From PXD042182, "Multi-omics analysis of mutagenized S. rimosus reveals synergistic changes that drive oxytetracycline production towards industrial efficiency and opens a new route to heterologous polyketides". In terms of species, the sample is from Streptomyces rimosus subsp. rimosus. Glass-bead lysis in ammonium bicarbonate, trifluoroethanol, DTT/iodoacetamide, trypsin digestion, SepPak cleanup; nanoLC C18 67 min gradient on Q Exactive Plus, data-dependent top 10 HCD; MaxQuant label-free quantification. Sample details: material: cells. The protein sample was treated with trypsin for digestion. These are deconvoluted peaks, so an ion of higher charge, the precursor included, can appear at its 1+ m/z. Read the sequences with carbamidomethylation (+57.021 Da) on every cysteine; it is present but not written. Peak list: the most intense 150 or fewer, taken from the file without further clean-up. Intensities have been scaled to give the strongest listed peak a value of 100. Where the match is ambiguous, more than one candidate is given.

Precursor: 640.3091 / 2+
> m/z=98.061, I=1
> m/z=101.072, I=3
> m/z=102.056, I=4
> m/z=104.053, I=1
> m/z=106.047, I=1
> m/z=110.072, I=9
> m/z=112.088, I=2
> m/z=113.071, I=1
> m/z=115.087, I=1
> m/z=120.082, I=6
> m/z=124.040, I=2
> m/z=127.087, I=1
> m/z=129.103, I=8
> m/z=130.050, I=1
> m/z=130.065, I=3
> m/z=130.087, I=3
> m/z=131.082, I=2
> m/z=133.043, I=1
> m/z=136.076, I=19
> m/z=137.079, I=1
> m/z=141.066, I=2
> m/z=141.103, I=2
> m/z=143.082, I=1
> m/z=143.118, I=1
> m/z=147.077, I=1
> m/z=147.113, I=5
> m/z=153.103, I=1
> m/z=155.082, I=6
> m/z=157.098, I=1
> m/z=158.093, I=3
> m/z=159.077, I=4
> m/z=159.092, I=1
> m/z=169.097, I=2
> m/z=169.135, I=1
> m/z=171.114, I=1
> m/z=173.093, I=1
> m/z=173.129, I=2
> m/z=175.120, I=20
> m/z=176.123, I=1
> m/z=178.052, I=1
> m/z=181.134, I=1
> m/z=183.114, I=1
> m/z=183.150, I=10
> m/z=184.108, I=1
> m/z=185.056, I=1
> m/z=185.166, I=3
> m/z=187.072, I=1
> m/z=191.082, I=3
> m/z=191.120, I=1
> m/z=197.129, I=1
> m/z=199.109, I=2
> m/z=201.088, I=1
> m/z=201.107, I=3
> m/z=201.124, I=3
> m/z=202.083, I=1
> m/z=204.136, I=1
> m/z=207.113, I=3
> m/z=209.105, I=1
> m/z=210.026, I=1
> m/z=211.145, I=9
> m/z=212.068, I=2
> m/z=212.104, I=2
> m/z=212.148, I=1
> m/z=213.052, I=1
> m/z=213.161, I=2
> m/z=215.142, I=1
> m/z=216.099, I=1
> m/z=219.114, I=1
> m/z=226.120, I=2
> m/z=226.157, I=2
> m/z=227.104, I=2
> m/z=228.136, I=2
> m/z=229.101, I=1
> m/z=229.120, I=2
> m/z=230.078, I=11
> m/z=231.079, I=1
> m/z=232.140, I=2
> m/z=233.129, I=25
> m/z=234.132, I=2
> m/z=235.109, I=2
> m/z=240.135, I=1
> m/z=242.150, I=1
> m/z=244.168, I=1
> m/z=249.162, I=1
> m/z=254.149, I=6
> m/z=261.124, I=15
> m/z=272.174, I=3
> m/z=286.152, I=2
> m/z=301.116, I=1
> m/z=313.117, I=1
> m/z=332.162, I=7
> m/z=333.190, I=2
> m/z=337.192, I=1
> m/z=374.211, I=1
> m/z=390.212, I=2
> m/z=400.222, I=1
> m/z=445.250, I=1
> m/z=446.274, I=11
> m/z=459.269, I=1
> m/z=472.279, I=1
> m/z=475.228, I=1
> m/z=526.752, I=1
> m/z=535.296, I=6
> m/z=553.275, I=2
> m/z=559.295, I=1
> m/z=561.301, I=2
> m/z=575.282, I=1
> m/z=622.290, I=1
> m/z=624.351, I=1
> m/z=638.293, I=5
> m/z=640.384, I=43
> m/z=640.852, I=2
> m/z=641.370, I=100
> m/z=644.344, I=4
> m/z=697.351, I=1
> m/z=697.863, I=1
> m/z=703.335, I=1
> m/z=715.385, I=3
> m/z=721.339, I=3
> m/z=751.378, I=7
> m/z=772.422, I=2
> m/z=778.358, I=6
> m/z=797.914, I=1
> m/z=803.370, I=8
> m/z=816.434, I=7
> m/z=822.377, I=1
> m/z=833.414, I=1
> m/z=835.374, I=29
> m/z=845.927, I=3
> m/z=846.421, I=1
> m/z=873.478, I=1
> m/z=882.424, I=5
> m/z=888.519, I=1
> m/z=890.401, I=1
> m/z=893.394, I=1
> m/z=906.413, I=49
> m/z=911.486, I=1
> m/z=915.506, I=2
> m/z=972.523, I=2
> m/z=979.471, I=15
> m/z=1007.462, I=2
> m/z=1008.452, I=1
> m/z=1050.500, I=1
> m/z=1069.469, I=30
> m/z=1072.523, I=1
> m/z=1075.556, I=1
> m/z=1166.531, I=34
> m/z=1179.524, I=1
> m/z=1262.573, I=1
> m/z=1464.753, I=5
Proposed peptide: IPYAGGCDLGTR
Match confidence: very high, 99%
Mods: only the fixed ones | Share of listed intensity explained: 43% | Bonds covered: 10 of 11 | Observed mass: 1278.604 Da
Labelled peaks: 112.088 [R-NH3 immonium]; 131.082 [internal-GT-CO]; 133.043 [C(cam) immonium]; 136.076 [Y immonium]; 137.079 [Y immonium 13C]; 141.066 [internal-GT-H2O]; 143.118 [internal-LG-CO]; 158.093 [y1-NH3]; 159.077 [internal-GT]; 171.114 [internal-LG]; 175.120 [y1]; 176.123 [y1 13C]; 183.150 [a2]; 201.124 [internal-DL-CO]; 207.113 [internal-YA-CO]; 211.145 [b2]; 212.148 [b2 13C]; 229.120 [internal-DL]; 233.129 [internal-PY-CO]; 234.132 [internal-PY-CO 13C]; 235.109 [internal-YA]; 261.124 [internal-PY]; 332.162 [internal-PYA]; 333.190 [y3]; 374.211 [b3]; 445.250 [b4]; 446.274 [y4]; 559.295 [b6]; 561.301 [y5]; 721.339 [y6]; 778.358 [y7]; 835.374 [y8]; 906.413 [y9]; 1069.469 [y10]; 1166.531 [y11]